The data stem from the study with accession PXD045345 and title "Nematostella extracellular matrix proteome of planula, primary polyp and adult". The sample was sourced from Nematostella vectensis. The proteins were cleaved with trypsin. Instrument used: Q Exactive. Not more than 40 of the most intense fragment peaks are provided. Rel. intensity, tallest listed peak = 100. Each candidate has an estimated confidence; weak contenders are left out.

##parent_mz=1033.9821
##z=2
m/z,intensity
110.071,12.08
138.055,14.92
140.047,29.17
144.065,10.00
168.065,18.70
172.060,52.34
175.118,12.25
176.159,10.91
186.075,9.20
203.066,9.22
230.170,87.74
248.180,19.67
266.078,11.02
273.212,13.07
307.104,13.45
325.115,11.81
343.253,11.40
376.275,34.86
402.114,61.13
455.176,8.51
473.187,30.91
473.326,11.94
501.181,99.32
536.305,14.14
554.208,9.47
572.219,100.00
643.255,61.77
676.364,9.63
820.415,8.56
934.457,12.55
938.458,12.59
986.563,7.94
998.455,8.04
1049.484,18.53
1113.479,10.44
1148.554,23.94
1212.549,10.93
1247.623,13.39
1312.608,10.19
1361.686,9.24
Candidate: [Acetyl]-EDDVAALVVDNGSGM[Oxidation]C[Carbamidomethyl]K[TMT6plex]
Conf.: 99%
Modified residues: acetylation on the N-terminus, oxidation on M15, carbamidomethylation on C16 and a TMT 6/10/11-plex tag on K17; Calculated mass: 2065.9499 Da; Error: -0.1 ppm; Cleavages seen: 10 of 16; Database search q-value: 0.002; From protein: Actin (NEMVEDRAFT_v1g169611, A7SEB1); Location: 2-18; Species: Nematostella vectensis; Order not shown by the fragments: L7-V8, N11-M15
Peak assignments: 144.065 [a1], 172.060 [b1], 230.170 [whole tag], 376.275 [y1], 402.114 [b3], 473.187 [a4], 501.181 [b4], 536.305 [y2], 554.208 [b5-H2O], 572.219 [b5], 643.255 [b6], 676.364 [y4-CH4SO], 820.415 [y6-CH4SO], 934.457 [y7-CH4SO], 998.455 [y7], 1049.484 [y8-CH4SO], 1113.479 [y8], 1148.554 [y9-CH4SO], 1212.549 [y9], 1247.623 [y10-CH4SO]